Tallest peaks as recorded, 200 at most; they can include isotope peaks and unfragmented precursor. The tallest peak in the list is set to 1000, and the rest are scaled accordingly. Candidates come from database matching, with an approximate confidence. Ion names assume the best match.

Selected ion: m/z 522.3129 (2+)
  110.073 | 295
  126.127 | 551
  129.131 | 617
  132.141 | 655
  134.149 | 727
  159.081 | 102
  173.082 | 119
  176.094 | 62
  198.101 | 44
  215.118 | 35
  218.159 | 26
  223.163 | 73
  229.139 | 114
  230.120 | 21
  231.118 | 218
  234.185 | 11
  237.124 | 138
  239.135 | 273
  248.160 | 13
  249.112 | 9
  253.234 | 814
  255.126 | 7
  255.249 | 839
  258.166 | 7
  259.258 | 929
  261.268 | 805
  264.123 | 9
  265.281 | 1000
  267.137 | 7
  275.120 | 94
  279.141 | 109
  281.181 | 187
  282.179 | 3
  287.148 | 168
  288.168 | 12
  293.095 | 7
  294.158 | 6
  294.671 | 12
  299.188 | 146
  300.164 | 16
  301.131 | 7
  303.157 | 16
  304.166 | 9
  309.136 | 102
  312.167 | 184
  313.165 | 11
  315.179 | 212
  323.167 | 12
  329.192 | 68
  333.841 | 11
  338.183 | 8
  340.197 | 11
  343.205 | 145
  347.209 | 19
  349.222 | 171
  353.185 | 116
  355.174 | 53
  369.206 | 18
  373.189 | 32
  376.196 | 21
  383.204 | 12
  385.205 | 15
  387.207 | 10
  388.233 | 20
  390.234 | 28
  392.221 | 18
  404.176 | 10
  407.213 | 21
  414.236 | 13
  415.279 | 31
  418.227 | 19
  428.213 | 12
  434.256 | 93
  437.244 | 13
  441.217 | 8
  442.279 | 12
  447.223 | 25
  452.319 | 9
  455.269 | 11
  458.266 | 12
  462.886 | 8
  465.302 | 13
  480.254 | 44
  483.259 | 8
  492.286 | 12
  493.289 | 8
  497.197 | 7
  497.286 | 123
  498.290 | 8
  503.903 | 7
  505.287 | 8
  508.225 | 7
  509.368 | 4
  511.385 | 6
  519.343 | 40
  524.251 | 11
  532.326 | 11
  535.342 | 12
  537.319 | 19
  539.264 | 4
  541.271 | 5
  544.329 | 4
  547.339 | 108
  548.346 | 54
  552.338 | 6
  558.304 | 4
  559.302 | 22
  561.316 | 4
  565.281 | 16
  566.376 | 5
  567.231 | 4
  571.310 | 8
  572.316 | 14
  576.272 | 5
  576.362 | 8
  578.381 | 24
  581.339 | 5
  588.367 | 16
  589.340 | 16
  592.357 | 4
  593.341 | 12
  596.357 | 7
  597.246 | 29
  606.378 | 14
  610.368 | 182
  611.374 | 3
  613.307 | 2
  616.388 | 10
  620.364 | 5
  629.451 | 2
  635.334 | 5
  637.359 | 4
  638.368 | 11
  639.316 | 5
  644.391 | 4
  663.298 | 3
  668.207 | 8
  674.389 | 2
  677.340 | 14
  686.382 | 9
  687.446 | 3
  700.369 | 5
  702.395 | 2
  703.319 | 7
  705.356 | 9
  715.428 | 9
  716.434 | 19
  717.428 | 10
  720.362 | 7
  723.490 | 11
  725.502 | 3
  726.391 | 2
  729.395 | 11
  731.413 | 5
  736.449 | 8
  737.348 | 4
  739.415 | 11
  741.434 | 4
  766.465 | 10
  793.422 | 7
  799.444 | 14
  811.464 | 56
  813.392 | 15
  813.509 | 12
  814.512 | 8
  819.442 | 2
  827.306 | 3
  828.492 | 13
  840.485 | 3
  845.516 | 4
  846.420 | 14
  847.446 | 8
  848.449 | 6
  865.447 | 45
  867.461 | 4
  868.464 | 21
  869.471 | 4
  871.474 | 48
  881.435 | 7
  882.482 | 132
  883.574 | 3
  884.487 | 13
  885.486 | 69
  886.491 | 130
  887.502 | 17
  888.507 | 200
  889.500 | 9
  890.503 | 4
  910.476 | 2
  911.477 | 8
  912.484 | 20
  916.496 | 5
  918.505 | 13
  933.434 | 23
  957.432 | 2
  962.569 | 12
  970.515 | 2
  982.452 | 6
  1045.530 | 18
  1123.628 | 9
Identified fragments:
329.19  y3
497.29  y5
610.37  y6
434.26  b1
547.34  b2
644.39  b3
715.43  b4
312.17  y3-NH3
383.20  y4-NH3
480.25  y5-NH3
593.34  y6-NH3
519.34  a2
126.13  reporter
129.13  reporter
132.14  reporter
134.15  reporter
498.29  y5 isotope
548.35  b2 isotope
611.37  y6 isotope
Proposed peptide: [+304.2071]-ELPAPGR [medium]

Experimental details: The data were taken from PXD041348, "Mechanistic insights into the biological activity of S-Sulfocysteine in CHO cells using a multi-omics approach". Taxon: Cricetulus griseus. Sample conditions: run type: fraction series; strain: CHO-K1 GS; material: cells; extract: tryptic peptides, high pH reversed-phase fraction; fraction: fraction 2. The proteins underwent trypsin digestion. For these measurements the instrument was timsTOF Pro.